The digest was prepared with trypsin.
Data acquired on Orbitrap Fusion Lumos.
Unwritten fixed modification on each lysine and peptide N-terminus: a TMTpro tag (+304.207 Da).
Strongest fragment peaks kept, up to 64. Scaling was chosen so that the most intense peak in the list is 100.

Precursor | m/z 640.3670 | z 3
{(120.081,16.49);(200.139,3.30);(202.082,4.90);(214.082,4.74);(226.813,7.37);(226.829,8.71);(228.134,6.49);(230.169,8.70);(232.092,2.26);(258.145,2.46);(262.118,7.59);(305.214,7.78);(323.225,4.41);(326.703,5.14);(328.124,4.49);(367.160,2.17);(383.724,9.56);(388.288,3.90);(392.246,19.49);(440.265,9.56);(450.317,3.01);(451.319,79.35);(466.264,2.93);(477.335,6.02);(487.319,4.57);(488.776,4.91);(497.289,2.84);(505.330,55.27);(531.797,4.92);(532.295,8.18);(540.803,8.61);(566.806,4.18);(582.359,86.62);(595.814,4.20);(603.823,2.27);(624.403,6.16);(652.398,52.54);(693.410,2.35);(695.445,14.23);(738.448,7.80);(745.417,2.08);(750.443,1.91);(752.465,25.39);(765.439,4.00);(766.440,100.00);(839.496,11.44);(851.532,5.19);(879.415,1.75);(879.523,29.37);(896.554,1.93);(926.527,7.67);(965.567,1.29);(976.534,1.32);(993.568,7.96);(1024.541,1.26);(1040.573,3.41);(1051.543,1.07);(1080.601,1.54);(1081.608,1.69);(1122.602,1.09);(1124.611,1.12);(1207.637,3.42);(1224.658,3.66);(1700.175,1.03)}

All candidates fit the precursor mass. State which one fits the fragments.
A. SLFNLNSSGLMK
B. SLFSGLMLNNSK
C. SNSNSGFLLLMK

The answer is SLFNLNSSGLMK, option A. A count of matched b and y ions gives 15 for A, 10 for B and 5 for C.

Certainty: almost certain
Fragment assignments:
120.081: immonium F
200.139: NL-CO internal
202.082: NS internal
214.082: SSG-H2O internal
228.134: NL internal
232.092: SSG internal
258.145: SGL internal
262.118: FN internal
305.214: whole tag
392.246: b(1)
451.319: y(1)
477.335: a(2)
487.319: b(2)-H2O
505.330: b(2)
582.359: y(2)
624.403: a(3)
652.398: b(3)
695.445: y(3)
738.448: a(4)
752.465: y(4)
766.440: b(4)
839.496: y(5)
851.532: a(5)
879.523: b(5)
926.527: y(6)
965.567: a(6)
976.534: b(6)-NH3
993.568: b(6)
1040.573: y(7)
1080.601: b(7)
1081.608: b(7) M+1
1207.637: b(9)-NH3
1224.658: b(9)